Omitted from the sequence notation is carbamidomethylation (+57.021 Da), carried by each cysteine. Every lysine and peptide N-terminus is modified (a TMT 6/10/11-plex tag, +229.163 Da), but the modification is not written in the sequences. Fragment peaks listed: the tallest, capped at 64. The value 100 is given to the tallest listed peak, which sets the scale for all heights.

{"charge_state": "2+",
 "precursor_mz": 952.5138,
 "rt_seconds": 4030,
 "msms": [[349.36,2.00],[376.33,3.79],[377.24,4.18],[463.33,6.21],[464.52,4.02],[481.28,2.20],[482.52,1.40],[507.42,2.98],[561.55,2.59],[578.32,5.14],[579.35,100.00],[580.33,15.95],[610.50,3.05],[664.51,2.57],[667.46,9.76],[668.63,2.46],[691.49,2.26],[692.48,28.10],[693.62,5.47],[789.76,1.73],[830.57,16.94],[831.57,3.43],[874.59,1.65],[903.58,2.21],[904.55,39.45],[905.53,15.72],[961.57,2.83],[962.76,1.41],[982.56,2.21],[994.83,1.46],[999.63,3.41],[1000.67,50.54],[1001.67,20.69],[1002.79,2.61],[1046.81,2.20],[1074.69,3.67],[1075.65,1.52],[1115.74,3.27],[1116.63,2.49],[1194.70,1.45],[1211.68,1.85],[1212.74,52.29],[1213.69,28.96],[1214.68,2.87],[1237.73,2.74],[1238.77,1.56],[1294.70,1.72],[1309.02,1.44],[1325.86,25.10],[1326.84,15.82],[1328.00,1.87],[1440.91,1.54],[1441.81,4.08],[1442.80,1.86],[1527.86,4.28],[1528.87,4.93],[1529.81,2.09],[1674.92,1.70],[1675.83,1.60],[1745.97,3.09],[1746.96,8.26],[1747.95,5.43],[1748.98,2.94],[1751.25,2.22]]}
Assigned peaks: 579.35 (b3); 1212.74 (y9); 1000.67 (y7); 904.55 (b6); 1213.69 (y9 isotope); 692.48 (b4); 1325.86 (y10); 1001.67 (y7 isotope); 830.57 (y5); 580.33 (b3 isotope); 1326.84 (y10 isotope); 905.53 (b6 isotope); 667.46 (y4); 463.33 (y2); 693.62 (b4 isotope); 1528.87 (b12); 1527.86 (y12); 377.24 (b1); 1441.81 (b11); 376.33 (y1); 1074.69 (b8); 831.57 (y5 isotope); 1115.74 (y8); 610.50 (y3); 961.57 (b7); 1237.73 (b9); 664.51 (a4); 1116.63 (y8 isotope); 668.63 (y4 isotope); 982.56 (y7-H2O); 1529.81 (b12 isotope); 349.36 (a1); 1442.80 (b11 isotope); 1294.70 (b10); 1238.77 (b9 isotope); 1075.65 (b8 isotope); 1194.70 (y9-H2O); 962.76 (b7 isotope)
Candidate: FSDIPDGIYGFSK, probability 0.99
Formula: C84[13C]8H136N16[15N]2O25 | Precursor error: -0.1 ppm | Share of listed intensity explained: 87% | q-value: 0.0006 | Organism: Pelagomonas calceolata

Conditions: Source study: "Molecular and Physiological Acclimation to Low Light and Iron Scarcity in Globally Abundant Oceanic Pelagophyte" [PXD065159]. The sample is from Pelagomonas calceolata. Cleaved with trypsin. Spectra were recorded on LTQ Orbitrap Velos using CID fragmentation. Low-resolution MS/MS; allow 0.5 m/z on fragment masses.